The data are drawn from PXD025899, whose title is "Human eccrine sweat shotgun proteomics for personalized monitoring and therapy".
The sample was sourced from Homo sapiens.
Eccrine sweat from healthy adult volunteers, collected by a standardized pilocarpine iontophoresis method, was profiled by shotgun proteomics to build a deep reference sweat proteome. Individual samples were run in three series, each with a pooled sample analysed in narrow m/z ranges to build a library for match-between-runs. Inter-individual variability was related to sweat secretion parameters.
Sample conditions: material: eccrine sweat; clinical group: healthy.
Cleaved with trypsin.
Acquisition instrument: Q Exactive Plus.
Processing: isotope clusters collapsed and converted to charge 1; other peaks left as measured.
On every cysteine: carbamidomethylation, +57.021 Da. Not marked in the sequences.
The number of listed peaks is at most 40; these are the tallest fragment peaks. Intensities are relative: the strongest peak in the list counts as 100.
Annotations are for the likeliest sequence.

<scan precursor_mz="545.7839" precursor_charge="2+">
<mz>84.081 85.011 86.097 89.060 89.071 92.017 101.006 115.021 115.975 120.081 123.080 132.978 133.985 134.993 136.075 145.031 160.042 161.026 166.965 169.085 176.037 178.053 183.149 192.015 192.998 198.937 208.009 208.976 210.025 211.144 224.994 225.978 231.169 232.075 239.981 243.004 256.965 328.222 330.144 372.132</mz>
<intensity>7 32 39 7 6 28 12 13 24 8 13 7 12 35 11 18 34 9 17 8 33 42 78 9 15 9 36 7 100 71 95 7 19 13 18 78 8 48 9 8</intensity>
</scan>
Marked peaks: 86.097 (imm L/I), 136.075 (imm Y), 231.169 (y2), 232.075 (b2), 328.222 (y3), 372.132 (b4-H2O)
Proposed sequence: ACASYPIPLV [low, 45%]; something unlisted [low, 55%]
Neutral mass: 1089.553 Da